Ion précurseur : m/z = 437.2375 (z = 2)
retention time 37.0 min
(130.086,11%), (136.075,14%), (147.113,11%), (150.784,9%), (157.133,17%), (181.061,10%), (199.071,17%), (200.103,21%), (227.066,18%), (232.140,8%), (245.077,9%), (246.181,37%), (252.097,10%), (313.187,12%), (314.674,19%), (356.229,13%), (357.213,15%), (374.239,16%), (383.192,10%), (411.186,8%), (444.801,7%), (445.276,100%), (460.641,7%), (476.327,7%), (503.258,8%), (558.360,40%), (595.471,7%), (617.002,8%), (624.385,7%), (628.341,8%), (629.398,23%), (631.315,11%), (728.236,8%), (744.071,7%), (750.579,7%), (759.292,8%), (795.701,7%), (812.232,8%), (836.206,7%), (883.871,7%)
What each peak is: 445.276: y4; 558.360: y5; 246.181: y2; 629.398: y6; 200.103: int AQ; 227.066: b2-H2O; 374.239: y3; 357.213: y3-NH3; 356.229: y3-H2O; 313.187: int LAQ; 130.086: y1-NH3; 147.113: y1; 245.077: b2; 411.186: b4-H2O
Interpretation: EDALAQVK (very high, 99%)
Calculated monoisotopic mass: 872.4603 Da; Cleavages seen: 6 of 7; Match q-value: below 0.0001; Source protein: RIB72 protein (CHLRE_02g091700v5, Q8LKK4); Position in protein: 42-49; Stretches of unproven order: E1-D2

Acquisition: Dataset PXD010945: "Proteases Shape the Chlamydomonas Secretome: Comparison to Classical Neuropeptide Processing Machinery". Species sampled: Chlamydomonas reinhardtii. Soluble secretome of mating Chlamydomonas reinhardtii gametes (plus and minus mixed) was analysed to find proteases and cleaved extracellular matrix proteins such as pherophorins. Proteins were fractionated by SDS-PAGE gel slices and identified by LC-MS/MS. Runs are replicate secretome preparations without a comparison between conditions. Sample conditions: material: soluble secretome of mating gametes; extract: SDS-PAGE gel slice, tryptic digest. The proteins had been digested by trypsin. These spectra were measured on Orbitrap Fusion.